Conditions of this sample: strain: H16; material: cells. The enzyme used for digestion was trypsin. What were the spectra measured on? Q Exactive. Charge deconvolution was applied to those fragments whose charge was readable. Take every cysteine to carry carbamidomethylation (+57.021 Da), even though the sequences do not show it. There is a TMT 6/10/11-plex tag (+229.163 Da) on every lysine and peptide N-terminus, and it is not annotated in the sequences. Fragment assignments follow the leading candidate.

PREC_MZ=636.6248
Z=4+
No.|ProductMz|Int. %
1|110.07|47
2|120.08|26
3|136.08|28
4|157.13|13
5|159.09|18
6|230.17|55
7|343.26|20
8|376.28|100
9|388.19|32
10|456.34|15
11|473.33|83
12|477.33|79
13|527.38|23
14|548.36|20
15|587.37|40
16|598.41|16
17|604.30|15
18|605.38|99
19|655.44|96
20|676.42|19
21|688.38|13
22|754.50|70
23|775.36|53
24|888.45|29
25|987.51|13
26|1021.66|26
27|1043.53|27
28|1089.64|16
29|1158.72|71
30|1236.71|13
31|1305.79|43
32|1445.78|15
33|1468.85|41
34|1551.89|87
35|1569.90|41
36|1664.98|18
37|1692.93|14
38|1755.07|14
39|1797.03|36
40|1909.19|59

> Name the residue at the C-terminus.
That is lysine (K).

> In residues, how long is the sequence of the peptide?
21 residues in total.

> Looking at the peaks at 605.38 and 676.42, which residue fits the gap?
The distance between the peaks is 71.04, which fits the residue mass of alanine (A), 71.04.

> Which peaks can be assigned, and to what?
376.28 y1 | 477.33 y2 | 548.36 y3 | 605.38 y4 | 676.42 y5 | 1692.93 y14 | 343.26 b1 | 456.34 b2 | 527.38 b3 | 598.41 b4 | 655.44 b5 | 754.50 b6 | 1021.66 b9 | 1158.72 b10 | 1305.79 b11 | 1468.85 b12 | 1569.90 b13 | 1797.03 b15 | 587.37 y4-H2O | 1551.89 b13-H2O | 1664.98 b14-H2O | 110.07 Imm-H | 120.08 Imm-F | 136.08 Imm-Y | 230.17 intact tag

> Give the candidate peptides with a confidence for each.
LLAAGVPGLHFYTLNAAGATK, 99%

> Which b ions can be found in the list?
b1, b2, b3, b4, b5, b6, b9, b10, b11, b12, b13 and b15.

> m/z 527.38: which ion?
The annotation at m/z 527.38 is b3, which stands for the first 3 residues (LLA), charge 1+.

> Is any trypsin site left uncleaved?
None were missed.

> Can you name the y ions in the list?
y1, y2, y3, y4, y5 and y14.